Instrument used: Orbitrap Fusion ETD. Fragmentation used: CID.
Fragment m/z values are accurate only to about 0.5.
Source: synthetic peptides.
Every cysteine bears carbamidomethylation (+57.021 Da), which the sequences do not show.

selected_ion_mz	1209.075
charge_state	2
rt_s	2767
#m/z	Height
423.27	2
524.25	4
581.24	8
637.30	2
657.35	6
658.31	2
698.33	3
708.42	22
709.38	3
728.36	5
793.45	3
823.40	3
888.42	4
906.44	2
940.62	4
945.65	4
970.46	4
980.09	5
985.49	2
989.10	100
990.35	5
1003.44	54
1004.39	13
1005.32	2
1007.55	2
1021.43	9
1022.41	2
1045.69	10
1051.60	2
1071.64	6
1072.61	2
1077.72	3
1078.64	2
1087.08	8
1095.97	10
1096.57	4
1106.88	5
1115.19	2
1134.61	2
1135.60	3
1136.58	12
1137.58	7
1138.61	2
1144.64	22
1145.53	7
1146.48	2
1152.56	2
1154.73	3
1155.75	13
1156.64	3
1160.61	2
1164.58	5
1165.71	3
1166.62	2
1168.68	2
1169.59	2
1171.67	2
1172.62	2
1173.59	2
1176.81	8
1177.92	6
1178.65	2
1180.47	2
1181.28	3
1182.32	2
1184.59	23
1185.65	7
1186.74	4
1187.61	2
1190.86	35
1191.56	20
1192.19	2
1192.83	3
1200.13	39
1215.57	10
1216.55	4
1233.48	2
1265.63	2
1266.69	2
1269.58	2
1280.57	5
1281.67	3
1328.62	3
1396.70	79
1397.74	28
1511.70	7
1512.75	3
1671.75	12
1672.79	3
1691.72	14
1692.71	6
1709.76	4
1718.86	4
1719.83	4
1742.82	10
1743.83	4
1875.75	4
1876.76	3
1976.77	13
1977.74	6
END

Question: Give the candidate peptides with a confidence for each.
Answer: EPTIPHACDPDLTFDAITTFR (99%)

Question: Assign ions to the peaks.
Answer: 524.25 y4 | 637.30 y5 +I | 708.42 y6 +A | 823.40 y7 +D | 970.46 y8 +F | 1071.64 y9 +T | 1184.59 y10 +L | 1396.70 y12 +PD | 1511.70 y13 +D | 1671.75 y14 +C | 1742.82 y15 +A | 940.62 y16++ +H | 989.10 y17++ +P | 1045.69 y18++ +I | 1095.97 y19++ +T | 1144.64 y20++ +P | 906.44 b8 | 1021.43 b9 +D | 1233.48 b11 +PD | 1709.76 b15 | 657.35 b6-H2O | 728.36 b7-H2O | 888.42 b8-H2O | 1003.44 b9-H2O | 1215.57 b11-H2O | 1328.62 b12-H2O | 1691.72 b15-H2O | 1875.75 b17-H2O | 1976.77 y17 or b18-H2O | 1200.13 parent-H2O++ | 709.38 y6 13C | 1004.39 b9-H2O 13C | 1022.41 b9 13C | 1072.61 y9 13C | 1185.65 y10 13C | 1216.55 b11-H2O 13C | 1397.74 y12 13C | 1512.75 y13 13C | 1672.79 y14 13C | 1692.71 b15-H2O 13C | 1743.83 y15 13C | 1876.76 b17-H2O 13C

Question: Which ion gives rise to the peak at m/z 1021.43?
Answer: m/z 1021.43 is due to b9, that is, the first 9 residues (EPTIPHACD), charge 1+.